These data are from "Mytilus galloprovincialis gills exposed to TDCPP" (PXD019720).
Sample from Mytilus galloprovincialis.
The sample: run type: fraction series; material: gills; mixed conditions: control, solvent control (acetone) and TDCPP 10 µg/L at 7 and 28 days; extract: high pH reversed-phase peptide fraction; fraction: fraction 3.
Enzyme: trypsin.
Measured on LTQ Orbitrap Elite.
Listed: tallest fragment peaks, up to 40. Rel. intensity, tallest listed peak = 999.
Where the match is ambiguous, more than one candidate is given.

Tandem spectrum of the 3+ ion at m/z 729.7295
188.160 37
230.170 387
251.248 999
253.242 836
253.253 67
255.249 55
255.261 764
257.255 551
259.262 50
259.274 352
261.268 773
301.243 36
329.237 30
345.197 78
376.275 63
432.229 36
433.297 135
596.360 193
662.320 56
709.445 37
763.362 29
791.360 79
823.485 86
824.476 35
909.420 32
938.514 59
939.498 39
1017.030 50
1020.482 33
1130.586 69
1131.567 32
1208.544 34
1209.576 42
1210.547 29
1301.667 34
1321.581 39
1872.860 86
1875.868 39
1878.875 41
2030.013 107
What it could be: {"(tmt)-DSTEETK(tmt)DNIYGK(tmt)": "90%"}
Elemental formula: C86[13C]12H158N19[15N]3O33; Calculated monoisotopic mass: 2186.1675 Da; Share of listed intensity explained: 19%; Neutral mass: 2186.167 Da; Residues whose order the peaks leave open: T3-E4, T6-K7
Matched peaks:
376.275,y1
433.297,y2
596.360,y3
709.445,y4
823.485,y5
938.514,y6
345.197,b1
432.229,b2
662.320,b4
791.360,b5
763.362,a5
230.170,tag ion